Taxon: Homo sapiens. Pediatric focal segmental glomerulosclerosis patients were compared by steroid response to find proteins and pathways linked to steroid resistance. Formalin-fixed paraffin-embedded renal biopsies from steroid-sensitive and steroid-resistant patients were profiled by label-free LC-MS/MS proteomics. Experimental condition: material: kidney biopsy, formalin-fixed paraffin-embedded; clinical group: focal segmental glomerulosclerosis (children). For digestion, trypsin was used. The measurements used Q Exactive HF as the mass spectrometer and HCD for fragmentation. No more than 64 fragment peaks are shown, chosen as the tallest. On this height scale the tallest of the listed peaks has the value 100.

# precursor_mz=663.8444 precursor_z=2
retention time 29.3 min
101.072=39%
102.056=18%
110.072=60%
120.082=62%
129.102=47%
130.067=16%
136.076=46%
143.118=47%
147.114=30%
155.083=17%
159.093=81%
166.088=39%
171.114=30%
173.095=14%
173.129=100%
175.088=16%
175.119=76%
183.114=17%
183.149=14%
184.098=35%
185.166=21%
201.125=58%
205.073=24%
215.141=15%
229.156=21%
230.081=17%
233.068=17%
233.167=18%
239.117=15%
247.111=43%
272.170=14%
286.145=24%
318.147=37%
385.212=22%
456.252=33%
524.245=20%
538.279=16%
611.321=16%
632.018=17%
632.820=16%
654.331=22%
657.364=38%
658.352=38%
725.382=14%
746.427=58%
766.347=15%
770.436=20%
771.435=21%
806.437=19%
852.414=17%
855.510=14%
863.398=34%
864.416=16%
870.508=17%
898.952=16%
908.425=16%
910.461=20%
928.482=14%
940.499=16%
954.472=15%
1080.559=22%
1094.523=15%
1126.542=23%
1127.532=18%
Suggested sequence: VM(ox)AVDALASSHPL
Confidence: toss-up
Measured neutral mass: 1325.674 Da
What each peak is:
y2 +PL 229.156
y6 611.321
y9 +DAL 910.461
y11 +AV 1080.559
b2 +VM(ox) 247.111
b3 +A 318.147
b2-CH4SO 183.114
imm H 110.072